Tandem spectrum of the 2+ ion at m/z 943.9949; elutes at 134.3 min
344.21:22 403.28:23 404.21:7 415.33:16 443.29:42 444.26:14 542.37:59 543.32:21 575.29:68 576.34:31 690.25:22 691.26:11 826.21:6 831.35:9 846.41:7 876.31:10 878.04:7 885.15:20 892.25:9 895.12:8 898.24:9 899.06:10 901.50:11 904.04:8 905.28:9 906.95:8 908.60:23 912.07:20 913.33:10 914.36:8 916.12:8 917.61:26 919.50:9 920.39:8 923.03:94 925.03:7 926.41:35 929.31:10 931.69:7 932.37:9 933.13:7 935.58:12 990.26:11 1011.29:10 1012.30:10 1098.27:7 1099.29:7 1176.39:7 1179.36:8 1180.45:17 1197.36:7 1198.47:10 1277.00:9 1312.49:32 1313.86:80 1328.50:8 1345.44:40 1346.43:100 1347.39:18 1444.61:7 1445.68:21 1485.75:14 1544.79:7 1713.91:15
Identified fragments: 344.21 -> b1 | 403.28 -> y3 | 404.21 -> y3 13C | 415.33 -> a2 | 443.29 -> b2 | 444.26 -> b2 13C | 542.37 -> b3 | 543.32 -> b3 13C | 575.29 -> y5 | 576.34 -> y5 13C | 690.25 -> y6 | 691.26 -> y6 13C | 876.31 -> y8 | 1444.61 -> y13
Candidate: (tmt)-NVVPC(cam)VLSVN(deam)GDLDR, 98%
PTMs: a TMT 6/10/11-plex tag on the N-terminus, carbamidomethylation on C5 and deamidation on N10
Chemical formula: C77[13C]4H136N21[15N]O27S
Theoretical neutral mass: 1885.9771 Da
Mass error: -1.0 ppm
Explained intensity: 29%
Cleavages seen: 7 of 14
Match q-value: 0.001
Precursor neutral mass: 1885.975 Da
Stretches of unproven order: P4-L7, S8-V9, G11-D12, L13-R15

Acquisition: The biological material was derived from Homo sapiens. Recorded for this sample: run type: fraction series; material: hiPSC-derived pancreatic endocrine cells and adult pancreatic islets (mixed in TMT pool); extract: basic pH reversed-phase peptide fraction. The peptides come from proteins digested with trypsin. Data were collected with CID fragmentation on Orbitrap Fusion. Fragment m/z values are accurate only to about 0.5.